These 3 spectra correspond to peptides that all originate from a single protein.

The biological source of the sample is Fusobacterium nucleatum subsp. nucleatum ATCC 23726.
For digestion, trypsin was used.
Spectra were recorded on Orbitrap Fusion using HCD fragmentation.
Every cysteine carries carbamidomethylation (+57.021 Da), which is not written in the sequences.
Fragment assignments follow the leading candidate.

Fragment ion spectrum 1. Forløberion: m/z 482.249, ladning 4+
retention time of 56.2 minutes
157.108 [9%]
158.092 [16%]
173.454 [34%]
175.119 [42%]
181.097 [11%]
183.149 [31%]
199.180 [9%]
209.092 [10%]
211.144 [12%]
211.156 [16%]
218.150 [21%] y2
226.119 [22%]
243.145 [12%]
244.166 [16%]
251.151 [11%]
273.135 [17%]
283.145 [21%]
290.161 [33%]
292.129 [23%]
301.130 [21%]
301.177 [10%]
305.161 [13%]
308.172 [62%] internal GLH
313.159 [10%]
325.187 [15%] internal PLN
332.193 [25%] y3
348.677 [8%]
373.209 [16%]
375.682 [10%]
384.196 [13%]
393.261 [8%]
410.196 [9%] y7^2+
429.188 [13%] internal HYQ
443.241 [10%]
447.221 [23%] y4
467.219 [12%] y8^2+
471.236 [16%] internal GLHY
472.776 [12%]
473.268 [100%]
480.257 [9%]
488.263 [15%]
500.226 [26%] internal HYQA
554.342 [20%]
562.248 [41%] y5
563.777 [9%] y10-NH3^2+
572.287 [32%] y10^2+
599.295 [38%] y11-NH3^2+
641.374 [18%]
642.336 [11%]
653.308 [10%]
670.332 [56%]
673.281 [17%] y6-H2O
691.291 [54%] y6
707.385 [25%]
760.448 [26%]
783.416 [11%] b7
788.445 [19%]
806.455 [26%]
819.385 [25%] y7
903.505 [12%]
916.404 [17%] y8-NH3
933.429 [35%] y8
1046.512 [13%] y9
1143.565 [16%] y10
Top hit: LGLHYQAPLNKEDDNAK (0.98)
Further peaks fit a co-eluting peptide: RVNIASFR [z=2] - 175.119: y1, 480.257: y4, 554.342: b5, 641.374: b6, 707.385: y6, 788.445: b7, 806.455: y7

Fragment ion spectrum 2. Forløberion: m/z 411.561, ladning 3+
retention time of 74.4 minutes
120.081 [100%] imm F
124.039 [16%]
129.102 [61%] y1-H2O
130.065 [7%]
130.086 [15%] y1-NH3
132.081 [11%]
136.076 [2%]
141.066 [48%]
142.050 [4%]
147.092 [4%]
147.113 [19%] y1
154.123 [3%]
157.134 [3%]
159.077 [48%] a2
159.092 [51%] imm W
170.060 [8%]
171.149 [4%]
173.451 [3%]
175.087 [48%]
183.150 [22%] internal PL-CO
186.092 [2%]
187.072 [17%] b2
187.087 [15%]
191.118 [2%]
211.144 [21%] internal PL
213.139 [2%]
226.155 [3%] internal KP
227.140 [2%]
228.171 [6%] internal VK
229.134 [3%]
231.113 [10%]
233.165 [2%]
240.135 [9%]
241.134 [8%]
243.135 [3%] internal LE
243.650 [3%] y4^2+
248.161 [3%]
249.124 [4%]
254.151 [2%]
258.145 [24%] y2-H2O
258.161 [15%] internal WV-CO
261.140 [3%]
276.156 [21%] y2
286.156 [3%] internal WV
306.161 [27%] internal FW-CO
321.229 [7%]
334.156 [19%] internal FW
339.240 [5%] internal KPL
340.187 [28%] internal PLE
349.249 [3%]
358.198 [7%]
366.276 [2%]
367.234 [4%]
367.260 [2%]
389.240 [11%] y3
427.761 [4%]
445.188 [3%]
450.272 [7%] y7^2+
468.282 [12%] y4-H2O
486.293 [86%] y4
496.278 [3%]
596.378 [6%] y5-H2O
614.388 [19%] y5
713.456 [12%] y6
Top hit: GEFWVKPLEK (0.99)

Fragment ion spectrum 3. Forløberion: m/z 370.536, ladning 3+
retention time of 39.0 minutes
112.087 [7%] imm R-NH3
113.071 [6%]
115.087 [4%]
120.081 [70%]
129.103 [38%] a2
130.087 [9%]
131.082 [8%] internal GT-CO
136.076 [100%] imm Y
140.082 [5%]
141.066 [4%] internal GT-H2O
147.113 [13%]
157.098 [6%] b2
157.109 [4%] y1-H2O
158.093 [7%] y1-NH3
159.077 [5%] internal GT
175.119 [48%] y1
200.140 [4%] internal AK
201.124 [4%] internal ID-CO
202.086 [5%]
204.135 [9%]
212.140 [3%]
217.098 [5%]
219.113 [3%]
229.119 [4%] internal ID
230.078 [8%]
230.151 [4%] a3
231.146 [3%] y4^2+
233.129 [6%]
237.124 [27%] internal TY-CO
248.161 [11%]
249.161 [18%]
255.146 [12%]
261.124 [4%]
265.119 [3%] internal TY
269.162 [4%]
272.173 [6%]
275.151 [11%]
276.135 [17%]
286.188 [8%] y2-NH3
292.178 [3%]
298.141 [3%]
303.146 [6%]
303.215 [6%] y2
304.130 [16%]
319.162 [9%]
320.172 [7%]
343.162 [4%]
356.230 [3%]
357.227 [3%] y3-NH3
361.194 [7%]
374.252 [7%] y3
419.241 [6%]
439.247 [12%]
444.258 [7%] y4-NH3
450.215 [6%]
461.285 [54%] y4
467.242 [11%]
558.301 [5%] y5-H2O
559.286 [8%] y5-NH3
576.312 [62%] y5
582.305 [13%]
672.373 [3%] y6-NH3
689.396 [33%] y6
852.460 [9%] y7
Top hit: VGTYIDSAKR (0.99)

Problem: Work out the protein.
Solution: Outer membrane autotransporter barrel domain protein (HMPREF0397_1639, D5REK4).